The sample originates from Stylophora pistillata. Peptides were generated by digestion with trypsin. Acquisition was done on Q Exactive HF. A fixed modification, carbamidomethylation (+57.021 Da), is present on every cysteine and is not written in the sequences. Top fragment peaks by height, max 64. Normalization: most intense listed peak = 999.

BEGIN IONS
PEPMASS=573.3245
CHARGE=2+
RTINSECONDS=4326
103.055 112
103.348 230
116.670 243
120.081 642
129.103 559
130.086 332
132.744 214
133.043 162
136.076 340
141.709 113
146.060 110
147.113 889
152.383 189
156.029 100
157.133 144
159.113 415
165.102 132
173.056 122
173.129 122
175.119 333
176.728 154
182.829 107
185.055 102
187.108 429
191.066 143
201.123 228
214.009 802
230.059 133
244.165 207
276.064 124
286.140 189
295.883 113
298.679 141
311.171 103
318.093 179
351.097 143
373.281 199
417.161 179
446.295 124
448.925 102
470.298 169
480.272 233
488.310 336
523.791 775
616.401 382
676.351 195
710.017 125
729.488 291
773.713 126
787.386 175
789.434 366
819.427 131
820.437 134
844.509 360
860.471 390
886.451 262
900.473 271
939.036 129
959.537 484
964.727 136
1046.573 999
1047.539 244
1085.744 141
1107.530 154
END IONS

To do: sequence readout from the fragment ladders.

From precursor m/z 573.3245 and charge 2+, the neutral mass comes to 1144.634 Da.

The y series goes from the C-terminus, and its starting value is water plus a proton (19.018):
y1 147.113: +128.095 = K
y3 373.281: +226.168 = tentatively L/I + L/I
y4 488.310: +115.029 = D
y5 616.401: +128.091 = K
y6 729.488: +113.087 = L/I
y7 844.509: +115.021 = D
y8 959.537: +115.028 = tentatively D
y9 1046.573: +87.036 = S
The last y ion falls 99.07 short of MH+, which corresponds to V

From a start of one proton (1.007), the b ions read from the N-terminal end:
b2 187.108: +186.101 = a gap (could be S + V, in either order)
b4 417.161: +230.053 = tentatively D + D
b? 886.451: +469.290 = a gap of unknown composition
From the final b ion to the whole peptide (MH+ minus water): 241.18 = a gap (could be K + L/I, in either order)

Joining the ladders at b 886.451 and y 373.281: 113.08 = L/I
Joining the ladders at b 886.451 and y 147.113: 113.08 = L/I

Partial sequence: VS[115.028 Da]DLKDLLK. Mass does not tell L from I, so L stands for either.

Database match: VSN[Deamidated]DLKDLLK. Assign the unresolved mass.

- N[Deamidated]: calculated 115.027, observed 115.028
Its calculated mass is 1144.634 Da, and the precursor gives 1144.634.

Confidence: confident, 99%
Annotated peaks: 129.103 [y1-H2O] | 130.086 [y1-NH3] | 147.113 [y1] | 159.113 [a2] | 187.108 [b2] | 318.093 [int. SN[Deamidated]D] | 373.281 [y3] | 417.161 [b4] | 470.298 [y4-H2O] | 480.272 [y8 2+] | 488.310 [y4] | 523.791 [y9 2+] | 616.401 [y5] | 729.488 [y6] | 844.509 [y7] | 886.451 [b8] | 959.537 [y8] | 1046.573 [y9]